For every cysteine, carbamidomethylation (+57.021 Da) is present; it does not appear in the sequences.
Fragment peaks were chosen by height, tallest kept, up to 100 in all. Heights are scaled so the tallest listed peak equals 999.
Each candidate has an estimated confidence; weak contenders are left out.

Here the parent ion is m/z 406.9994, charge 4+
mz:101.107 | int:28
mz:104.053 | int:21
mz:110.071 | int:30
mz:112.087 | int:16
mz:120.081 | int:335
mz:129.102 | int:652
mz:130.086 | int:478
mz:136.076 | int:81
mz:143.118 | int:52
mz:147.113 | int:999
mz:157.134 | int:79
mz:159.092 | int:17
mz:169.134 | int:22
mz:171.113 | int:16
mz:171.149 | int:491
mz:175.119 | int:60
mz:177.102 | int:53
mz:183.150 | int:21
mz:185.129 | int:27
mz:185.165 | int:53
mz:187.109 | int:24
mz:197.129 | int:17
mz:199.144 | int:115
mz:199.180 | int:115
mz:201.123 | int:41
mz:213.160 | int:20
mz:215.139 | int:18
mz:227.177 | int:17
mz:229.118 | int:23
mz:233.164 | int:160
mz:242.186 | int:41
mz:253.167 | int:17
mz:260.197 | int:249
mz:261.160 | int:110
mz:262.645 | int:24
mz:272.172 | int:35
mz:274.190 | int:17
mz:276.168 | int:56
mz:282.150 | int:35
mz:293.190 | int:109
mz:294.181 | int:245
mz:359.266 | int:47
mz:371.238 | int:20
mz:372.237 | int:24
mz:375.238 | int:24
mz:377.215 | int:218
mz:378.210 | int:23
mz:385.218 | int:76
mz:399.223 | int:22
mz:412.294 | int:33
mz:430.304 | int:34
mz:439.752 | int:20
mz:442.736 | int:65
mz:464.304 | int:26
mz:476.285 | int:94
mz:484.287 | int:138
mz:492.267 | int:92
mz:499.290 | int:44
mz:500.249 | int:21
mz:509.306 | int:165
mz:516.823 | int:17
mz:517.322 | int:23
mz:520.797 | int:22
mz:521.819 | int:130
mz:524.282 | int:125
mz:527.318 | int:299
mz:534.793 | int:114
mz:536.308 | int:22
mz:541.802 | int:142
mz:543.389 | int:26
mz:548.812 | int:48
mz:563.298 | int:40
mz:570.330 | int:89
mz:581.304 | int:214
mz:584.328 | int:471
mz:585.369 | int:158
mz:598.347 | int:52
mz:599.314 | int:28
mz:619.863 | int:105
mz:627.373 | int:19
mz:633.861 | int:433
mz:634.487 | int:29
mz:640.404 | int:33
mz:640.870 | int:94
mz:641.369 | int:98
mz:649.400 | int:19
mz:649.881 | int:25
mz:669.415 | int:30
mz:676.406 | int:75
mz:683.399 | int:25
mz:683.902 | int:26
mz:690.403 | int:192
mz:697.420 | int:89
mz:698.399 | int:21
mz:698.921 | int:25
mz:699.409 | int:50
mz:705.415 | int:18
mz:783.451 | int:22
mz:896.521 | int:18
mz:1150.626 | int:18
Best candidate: VVLRDDRIDLAVLK
Confidence in the match: 99%
PTMs: none | Formula: C72H129N21O21 | Monoisotopic mass: 1623.9672 Da | Organism: Rhizobium johnstonii | Residues the ladder does not order: L3-D5, R7-I8
Annotated peaks:
101.107	imm K
112.087	imm R-NH3
129.102	y1-H2O+
130.086	y1-NH3+
147.113	y1+
171.149	a2+
199.144	b2+
260.197	y2+
359.266	y3+
385.218	int. LRD
399.223	int. DLAV
430.304	y4+
464.304	y8++
476.285	y12+++
484.287	b8++
500.249	int. LRDD
509.306	y13+++
521.819	y9++
541.802	b9++
543.389	y5+
570.330	y10-H2O++
598.347	b10++
633.861	b11++
640.404	y6-H2O+
683.399	b12++
683.902	b12++ isotope
705.415	y12-NH3++
Probable second peptide in the scan: KLGIDLGFTTR/3 at m/z 407.57, with y1+ 175.119, b2+ 242.186, y2+ 276.168, y3+ 377.215, b4+ 412.294, y4+ 524.282, b5+ 527.318, y5+ 581.304

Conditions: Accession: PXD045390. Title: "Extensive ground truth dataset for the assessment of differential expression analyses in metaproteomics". Peptides were produced with trypsin as the protease. Measured on Orbitrap Exploris 480 (HCD).